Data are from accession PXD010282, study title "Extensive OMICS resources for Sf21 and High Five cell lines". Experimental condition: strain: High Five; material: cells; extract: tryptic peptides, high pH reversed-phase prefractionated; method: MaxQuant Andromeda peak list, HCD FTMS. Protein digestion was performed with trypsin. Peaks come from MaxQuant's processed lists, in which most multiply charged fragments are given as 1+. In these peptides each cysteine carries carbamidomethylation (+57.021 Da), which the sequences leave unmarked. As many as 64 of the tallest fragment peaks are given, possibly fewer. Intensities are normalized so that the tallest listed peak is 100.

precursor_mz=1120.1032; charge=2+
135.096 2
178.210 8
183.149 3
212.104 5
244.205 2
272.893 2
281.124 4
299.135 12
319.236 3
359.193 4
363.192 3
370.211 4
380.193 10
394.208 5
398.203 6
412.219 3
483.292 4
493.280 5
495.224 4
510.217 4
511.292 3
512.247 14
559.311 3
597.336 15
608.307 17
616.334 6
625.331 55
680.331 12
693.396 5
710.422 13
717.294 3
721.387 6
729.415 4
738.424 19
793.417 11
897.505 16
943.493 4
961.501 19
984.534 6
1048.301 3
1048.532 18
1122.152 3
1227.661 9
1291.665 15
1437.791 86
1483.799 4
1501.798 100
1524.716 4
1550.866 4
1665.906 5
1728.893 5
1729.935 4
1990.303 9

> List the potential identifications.
IPNSVNIPLGSVSPALGLM(+15.99)TDK
Assignment confidence: 0.99
Lower-ranked matches: nothing close

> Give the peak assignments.
183.15,a2
212.10,PN internal
281.12,PNS-H2O internal
299.14,PNS internal
363.19,y3
394.21,b4-H2O
398.20,PNSV internal
412.22,b4
483.29,a5
493.28,b5-H2O
510.22,y4
511.29,b5
512.25,PNSVN internal
559.31,y5-CH4SO
597.34,a6
608.31,b6-NH3
616.33,y6-CH4SO
625.33,b6
680.33,y6
710.42,a7
721.39,b7-NH3
729.42,y7-CH4SO
738.42,b7
793.42,y7
897.51,y9-CH4SO
943.49,y9-H2O
961.50,y9
984.53,y10-CH4SO
1048.53,y10
1227.66,y13-CH4SO
1291.67,y13
1437.79,y15-CH4SO
1483.80,y15-H2O
1501.80,y15
1728.89,y17

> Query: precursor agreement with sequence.
We calculate m/z 1120.1038, so the error is -0.5 ppm.

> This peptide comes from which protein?
Thiosulfate sulfurtransferase, mitochondrial (LOC113500775, A0A7E5W9V7, Trichoplusia ni), residues 102 to 123.